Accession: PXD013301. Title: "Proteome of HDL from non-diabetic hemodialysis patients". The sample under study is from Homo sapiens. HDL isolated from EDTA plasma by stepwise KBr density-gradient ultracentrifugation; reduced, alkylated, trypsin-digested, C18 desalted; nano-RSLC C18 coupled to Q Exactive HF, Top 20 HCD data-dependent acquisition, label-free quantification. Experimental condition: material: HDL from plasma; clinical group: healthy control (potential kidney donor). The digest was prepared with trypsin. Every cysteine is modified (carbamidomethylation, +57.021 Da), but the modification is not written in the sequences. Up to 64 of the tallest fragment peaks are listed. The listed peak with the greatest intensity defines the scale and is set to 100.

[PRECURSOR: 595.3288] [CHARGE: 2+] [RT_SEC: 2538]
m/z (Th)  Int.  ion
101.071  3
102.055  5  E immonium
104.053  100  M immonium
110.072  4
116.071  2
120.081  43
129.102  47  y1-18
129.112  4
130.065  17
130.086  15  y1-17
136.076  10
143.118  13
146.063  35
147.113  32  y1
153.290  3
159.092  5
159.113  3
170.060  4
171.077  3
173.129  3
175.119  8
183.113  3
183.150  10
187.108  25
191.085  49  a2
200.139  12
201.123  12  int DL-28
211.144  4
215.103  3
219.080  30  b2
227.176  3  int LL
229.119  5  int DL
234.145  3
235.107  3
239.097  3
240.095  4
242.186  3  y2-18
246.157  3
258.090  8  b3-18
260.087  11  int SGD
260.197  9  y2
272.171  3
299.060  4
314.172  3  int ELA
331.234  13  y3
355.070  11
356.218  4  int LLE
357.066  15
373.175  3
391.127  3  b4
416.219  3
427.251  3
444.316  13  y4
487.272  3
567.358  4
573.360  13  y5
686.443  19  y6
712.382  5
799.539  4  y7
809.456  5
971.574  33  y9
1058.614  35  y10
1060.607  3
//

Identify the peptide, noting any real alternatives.
MSGDLLELALK
Reliability: 0.99

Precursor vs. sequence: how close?
The deviation from the calculated m/z of 595.3285 is +0.5 ppm.

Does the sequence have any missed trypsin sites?
Zero.

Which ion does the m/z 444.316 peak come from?
m/z 444.316 is labelled y4, which refers to the last 4 residues (LALK), charge 1+.

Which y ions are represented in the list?
y1, y2, y3, y4, y5, y6, y7, y9 and y10.